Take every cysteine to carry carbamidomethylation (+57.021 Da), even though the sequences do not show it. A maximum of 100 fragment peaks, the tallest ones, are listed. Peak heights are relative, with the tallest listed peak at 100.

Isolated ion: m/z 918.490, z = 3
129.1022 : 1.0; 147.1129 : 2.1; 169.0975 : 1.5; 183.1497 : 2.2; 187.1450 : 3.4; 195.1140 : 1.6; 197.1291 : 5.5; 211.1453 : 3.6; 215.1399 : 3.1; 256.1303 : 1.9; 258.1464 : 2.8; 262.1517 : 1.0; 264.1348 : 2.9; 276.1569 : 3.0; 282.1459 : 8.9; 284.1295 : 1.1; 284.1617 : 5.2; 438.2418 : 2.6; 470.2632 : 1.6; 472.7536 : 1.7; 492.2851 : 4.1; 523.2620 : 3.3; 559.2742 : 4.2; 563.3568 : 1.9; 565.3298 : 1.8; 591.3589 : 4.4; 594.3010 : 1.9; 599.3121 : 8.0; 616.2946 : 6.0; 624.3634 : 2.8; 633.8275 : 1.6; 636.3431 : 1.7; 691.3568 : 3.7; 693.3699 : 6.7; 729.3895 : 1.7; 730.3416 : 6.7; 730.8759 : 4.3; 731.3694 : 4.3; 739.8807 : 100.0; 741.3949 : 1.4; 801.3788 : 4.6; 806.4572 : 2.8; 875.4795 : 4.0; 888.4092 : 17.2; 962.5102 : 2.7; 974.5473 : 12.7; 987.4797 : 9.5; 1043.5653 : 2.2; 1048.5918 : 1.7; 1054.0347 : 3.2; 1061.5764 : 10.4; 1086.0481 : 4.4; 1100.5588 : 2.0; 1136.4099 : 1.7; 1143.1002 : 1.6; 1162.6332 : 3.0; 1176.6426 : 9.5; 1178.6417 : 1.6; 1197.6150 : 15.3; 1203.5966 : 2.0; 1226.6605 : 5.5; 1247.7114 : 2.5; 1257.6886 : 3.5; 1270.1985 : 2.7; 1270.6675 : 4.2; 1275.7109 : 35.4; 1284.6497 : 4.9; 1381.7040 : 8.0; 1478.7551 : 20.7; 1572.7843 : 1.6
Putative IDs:
* LTSPALGLASHQVPPSPLVSANGPGEEK	0.99
Chemical formula: C121H197N33O40
Monoisotopic mass: 2752.4396 Da
Matched intensity: 78%
From protein: Homer protein homolog 3 (HOMER3, Q9NSC5)
Precursor neutral mass: 2752.448 Da
Residues the ladder does not order: L1-T2, P4-A5, L6-H11, P24-E26
Interpreted peaks: y(1)-H2O = 129.10, y(1) = 147.11, internal-PA = 169.10, internal-PL-CO = 183.15, a(2) = 187.15, internal-PP = 195.11, b(2)-H2O = 197.13, internal-PL = 211.15, b(2) = 215.14, internal-SPA = 256.13, y(2)-H2O = 258.15, internal-PPS-H2O = 264.13, y(2) = 276.16, internal-PPS = 282.15, b(3)-H2O = 284.16, b(5) = 470.26, internal-PPSPL = 492.29, y(5) = 559.27, y(12)++ = 599.31, y(6) = 616.29, y(13)-H2O++ = 633.83, y(14)++ = 691.36, y(7) = 730.34, y(15)-H2O++ = 730.88, y(15)-NH3++ = 731.37, y(15)++ = 739.88, y(8) = 801.38, b(18)-NH3++ = 875.48, y(9) = 888.41, y(10) = 987.48, b(11) = 1048.59, y(11) = 1100.56, b(12) = 1176.64, y(12) = 1197.62, y(25)++ = 1226.66, a(13) = 1247.71, b(13) = 1275.71, y(13) = 1284.65, y(14) = 1381.70, y(15) = 1478.76

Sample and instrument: Origin (species): Homo sapiens. MS/MS fragmentation: HCD.